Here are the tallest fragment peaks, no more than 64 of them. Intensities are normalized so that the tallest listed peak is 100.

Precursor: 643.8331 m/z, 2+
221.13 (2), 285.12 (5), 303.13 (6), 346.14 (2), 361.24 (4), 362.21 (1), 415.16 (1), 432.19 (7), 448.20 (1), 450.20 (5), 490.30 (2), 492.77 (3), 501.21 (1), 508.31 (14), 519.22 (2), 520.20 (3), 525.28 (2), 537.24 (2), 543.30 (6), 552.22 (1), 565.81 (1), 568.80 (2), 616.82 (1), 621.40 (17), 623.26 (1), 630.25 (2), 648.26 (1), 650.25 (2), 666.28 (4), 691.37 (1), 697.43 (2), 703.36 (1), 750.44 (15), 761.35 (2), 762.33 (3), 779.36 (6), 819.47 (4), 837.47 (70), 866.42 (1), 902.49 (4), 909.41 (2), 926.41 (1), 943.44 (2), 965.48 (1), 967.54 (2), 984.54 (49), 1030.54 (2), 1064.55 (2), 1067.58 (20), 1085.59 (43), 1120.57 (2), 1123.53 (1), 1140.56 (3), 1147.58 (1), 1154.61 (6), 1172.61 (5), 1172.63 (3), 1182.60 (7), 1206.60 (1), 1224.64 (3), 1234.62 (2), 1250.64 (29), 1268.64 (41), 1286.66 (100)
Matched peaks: 285.12 (b3-H2O); 303.13 (b3); 361.24 (y2); 362.21 (internal-FK[hydroxyisobutyryl]); 432.19 (b4-H2O); 450.20 (b4); 490.30 (y3-H2O); 492.77 (y7 2+); 508.31 (y3); 519.22 (b5-H2O); 520.20 (b5-NH3); 537.24 (b5); 543.30 (y8 2+); 621.40 (y4); 648.26 (b6-H2O); 666.28 (b6); 750.44 (y5); 761.35 (b7-H2O); 762.33 (b7-NH3); 779.36 (b7); 819.47 (y6-H2O); 837.47 (y6); 909.41 (b8-NH3); 926.41 (b8); 984.54 (y7); 1067.58 (y8-H2O); 1085.59 (y8); 1123.53 (b9-NH3); 1140.56 (b9); 1154.61 (y9-H2O); 1172.63 (y9); 1286.66 (p)
What it could be: {"NSTFSELFK[hydroxyisobutyryl]K": "90%"}
Modified residues: hydroxyisobutyrylation on K9
Formula: C59H91N13O19
Intensity explained: 76%
Backbone bonds with an ion: 9 of 9
Measured neutral mass: 1285.652 Da
Order taken from the database: none

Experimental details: Material from Mus musculus was analysed. The study asks whether protein lactylation drives the transition from acute kidney injury to chronic kidney disease in mice. Severe and moderate ischemic AKI models (35 or 25 min bilateral renal ischemia) were compared, and the lactylome of kidney tissue was profiled over time after injury. Sample conditions: material: kidney. The digesting enzyme was trypsin. Data acquired on timsTOF Pro. Peaks come from MaxQuant's processed lists, in which most multiply charged fragments are given as 1+.